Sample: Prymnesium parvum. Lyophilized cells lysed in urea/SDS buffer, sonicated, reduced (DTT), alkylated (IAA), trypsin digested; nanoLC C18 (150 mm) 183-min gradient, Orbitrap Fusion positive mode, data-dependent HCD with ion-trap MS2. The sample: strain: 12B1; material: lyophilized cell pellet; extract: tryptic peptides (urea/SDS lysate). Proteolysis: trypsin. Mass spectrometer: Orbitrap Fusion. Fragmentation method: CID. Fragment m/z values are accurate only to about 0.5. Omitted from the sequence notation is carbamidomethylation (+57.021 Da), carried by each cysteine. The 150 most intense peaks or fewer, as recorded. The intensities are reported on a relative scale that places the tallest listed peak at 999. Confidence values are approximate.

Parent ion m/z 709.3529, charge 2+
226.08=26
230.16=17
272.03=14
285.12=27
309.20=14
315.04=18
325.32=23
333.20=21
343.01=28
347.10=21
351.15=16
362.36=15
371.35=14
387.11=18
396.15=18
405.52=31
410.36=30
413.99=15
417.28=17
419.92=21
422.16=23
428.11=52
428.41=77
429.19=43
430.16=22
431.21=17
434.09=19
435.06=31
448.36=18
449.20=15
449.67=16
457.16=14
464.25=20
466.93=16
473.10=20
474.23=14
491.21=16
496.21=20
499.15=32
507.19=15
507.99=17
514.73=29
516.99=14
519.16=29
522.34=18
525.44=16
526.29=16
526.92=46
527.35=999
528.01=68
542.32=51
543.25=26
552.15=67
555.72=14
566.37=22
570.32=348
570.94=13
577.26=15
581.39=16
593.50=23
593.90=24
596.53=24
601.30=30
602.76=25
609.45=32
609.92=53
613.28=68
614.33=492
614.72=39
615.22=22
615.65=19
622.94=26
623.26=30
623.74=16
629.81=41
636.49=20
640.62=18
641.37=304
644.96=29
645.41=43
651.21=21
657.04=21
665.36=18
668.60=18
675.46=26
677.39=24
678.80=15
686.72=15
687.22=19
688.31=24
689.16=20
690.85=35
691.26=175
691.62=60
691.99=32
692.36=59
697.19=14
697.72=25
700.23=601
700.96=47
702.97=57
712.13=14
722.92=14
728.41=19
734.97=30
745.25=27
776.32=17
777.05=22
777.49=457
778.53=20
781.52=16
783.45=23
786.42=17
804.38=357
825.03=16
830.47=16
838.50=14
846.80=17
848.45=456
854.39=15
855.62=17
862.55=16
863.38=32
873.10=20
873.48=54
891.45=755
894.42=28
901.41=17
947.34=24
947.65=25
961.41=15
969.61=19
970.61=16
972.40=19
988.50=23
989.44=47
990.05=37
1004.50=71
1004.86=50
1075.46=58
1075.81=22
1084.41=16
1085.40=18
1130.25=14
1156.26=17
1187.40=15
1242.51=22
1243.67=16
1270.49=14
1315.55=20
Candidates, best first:
1. AAAEAGVAYSPPASR, probability 0.99
Mods: none | Chemical formula: C61H96N18O21 | Precursor mass error: -6.0 ppm | Share of listed intensity explained: 59% | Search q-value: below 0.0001 | From protein: cysteine-S-conjugate beta-lyase (AB1Y20_003963, A0AB34J873) | Position in protein: 421-435 | Species: Prymnesium parvum | Measured neutral mass: 1416.691 Da
Peak labels: y3 (333.20), y5 (527.35), a7 (542.32), b7 (570.32), y6 (614.33), b8-H2O (623.26), b8 (641.37), prec-H2O(2+) (700.23), y7 (777.49), y7+i (778.53), b9 (804.38), y8 (848.45), b10-H2O (873.48), b10 (891.45), b11 (988.50), y10 (1004.50)